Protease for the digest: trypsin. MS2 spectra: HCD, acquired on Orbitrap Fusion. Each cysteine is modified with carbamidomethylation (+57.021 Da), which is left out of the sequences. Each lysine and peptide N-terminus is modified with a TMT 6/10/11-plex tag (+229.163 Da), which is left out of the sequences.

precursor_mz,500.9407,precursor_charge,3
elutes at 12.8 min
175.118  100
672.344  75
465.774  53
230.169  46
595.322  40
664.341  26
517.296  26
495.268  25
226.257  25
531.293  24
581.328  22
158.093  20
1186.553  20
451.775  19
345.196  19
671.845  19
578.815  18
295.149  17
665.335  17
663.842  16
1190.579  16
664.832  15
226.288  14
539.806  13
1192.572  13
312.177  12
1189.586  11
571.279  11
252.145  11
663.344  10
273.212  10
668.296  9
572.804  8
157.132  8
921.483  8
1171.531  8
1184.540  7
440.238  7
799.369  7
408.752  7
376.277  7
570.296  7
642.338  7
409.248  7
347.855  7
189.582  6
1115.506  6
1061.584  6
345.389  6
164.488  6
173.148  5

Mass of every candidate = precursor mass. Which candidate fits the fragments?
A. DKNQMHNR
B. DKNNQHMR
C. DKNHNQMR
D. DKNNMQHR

The answer is DKNNMQHR, option D.

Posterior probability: 0.99
Interpreted peaks: {"158.093": "y1-NH3", "175.118": "y1", "230.169": "intact tag", "295.149": "y2-NH3", "312.177": "y2", "345.196": "b1", "408.752": "b3²⁺", "440.238": "y3", "465.774": "b4²⁺", "495.268": "parent-NH3³⁺", "531.293": "b5²⁺", "570.296": "y7-NH3²⁺", "571.279": "y4", "578.815": "y7²⁺", "595.322": "b6²⁺", "663.842": "b7²⁺", "664.341": "b7²⁺ M+1", "668.296": "y5-NH3", "799.369": "y6", "1061.584": "b5"}